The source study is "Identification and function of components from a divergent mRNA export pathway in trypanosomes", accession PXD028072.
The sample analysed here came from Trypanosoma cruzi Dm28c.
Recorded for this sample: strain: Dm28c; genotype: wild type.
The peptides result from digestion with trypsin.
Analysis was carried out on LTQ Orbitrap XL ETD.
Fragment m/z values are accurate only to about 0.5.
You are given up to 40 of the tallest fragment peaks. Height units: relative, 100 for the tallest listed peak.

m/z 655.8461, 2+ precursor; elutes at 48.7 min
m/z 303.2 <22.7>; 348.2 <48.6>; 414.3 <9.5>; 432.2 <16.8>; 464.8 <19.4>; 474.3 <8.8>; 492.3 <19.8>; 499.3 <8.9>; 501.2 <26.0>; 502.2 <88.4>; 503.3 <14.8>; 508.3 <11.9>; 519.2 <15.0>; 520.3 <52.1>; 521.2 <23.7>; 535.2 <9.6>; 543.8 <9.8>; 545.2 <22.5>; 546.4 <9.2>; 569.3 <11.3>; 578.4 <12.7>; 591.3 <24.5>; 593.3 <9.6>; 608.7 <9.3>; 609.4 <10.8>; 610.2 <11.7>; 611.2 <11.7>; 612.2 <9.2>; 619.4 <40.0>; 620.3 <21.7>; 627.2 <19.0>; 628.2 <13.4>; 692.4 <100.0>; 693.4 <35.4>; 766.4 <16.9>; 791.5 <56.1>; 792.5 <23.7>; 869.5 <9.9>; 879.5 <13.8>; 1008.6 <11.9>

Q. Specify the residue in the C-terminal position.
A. R, that is, arginine.

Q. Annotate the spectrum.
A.
- y2, 303.2
- y3-18, 414.3
- y3, 432.2
- y7^2+, 464.8
- a5, 492.3
- b5-18, 502.2
- y8^2+, 508.3
- b5, 520.3
- b5 isotope, 521.2
- y9^2+, 543.8
- y4, 545.2
- y4 isotope, 546.4
- b6, 619.4
- b6 isotope, 620.3
- y5, 692.4
- y5 isotope, 693.4
- b7, 766.4
- y6, 791.5
- y6 isotope, 792.5
- b8, 879.5
- b9, 1008.6

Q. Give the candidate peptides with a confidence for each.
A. (pyro)-QLASHVFLEQR 99%

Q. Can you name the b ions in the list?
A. b5, b6, b7, b8 and b9.

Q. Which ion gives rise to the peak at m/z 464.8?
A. Peak m/z 464.8 -> y7^2+: the last 7 residues (HVFLEQR), charge 2+.

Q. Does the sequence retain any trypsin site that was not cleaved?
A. Count: 0.